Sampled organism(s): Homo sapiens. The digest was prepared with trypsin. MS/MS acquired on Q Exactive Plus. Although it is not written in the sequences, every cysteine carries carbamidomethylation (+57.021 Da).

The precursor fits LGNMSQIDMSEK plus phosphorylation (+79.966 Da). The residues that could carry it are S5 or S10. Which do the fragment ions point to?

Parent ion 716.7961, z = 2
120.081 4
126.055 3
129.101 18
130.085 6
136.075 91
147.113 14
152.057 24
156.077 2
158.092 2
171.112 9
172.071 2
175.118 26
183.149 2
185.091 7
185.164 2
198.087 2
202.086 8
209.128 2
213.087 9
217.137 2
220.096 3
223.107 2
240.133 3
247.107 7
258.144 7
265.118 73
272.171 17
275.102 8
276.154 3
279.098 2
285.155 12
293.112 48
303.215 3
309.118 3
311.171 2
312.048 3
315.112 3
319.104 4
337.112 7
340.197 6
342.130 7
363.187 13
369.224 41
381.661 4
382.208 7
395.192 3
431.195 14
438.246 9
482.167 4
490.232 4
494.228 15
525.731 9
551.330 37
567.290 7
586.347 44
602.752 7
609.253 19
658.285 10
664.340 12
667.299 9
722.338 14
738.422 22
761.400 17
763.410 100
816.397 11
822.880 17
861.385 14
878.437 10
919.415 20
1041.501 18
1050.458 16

Result: site S5, LGNMS[+79.9663]QIDMSEK. Localization to S5 is in line with y4 at 494.228, y5 at 609.253 and y6 at 722.338; localization to S10 is not.

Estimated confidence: 0.99
Marked peaks:
y1-H2O	129.101
y1-NH3	130.085
y1	147.113
b2	171.112
y2-H2O	258.144
y2	276.154
b3	285.155
y3	363.187
y4	494.228
y9-H3PO4²⁺	525.731
y5	609.253
y6	722.338
y8-H3PO4	919.415
y9-H3PO4	1050.458